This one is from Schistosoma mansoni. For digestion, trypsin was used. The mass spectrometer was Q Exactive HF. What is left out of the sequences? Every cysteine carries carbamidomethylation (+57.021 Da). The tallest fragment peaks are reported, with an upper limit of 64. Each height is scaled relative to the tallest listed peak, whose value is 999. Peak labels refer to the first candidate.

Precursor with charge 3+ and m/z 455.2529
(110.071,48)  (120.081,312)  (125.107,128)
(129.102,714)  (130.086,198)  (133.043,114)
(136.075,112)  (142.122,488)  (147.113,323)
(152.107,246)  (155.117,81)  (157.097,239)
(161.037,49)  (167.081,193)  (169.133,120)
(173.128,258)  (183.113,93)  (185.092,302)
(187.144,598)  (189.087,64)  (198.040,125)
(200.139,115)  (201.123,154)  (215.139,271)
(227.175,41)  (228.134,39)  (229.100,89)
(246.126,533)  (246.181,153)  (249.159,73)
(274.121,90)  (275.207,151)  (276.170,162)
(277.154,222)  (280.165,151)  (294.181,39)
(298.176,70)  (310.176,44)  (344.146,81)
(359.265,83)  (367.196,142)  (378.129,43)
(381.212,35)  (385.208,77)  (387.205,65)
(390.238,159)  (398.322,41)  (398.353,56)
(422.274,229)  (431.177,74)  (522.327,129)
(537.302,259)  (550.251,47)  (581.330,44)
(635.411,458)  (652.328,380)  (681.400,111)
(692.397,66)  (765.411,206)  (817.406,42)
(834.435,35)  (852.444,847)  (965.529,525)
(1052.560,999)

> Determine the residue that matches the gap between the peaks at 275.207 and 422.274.
That is a gap of 147.067, so it matches phenylalanine (F) (residue mass 147.068).

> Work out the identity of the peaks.
147.113 [y1+ +K], 275.207 [y2+ +K], 422.274 [y3+ +F], 537.302 [y4+ +D], 652.328 [y5+ +D], 765.411 [y6+ +L], 852.444 [y7+ +S], 965.529 [y8+ +L], 1052.560 [y9+ +S], 215.139 [b2+ +LT], 129.102 [y1-H2O+], 130.086 [y1-NH3+], 834.435 [y7-H2O+], 294.181 [b3-H2O+], 381.212 [b4-H2O+], 581.330 [b6-H2O+], 187.144 [a2+], 157.097 [PS-CO internal], 167.081 [PS-H2O internal], 173.128 [SL-CO internal], 183.113 [SL-H2O internal], 185.092 [PS internal], 201.123 [SL internal], 276.170 [FK internal], 280.165 [PSL-H2O internal], 298.176 [PSL internal], 344.146 [LDD internal], 378.129 [DDF internal], 385.208 [PSLS internal], 431.177 [SLDD internal], 120.081 [imm. F]

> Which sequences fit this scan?
LTPSLSLDDFKK (confident)
Further peaks fit a co-eluting peptide: CILYIVK, 2+, precursor 454.77. Ions: 246.181 [y2+], 274.121 [b2+], 359.265 [y3+], 387.205 [b3+], 522.327 [y4+], 635.411 [y5+]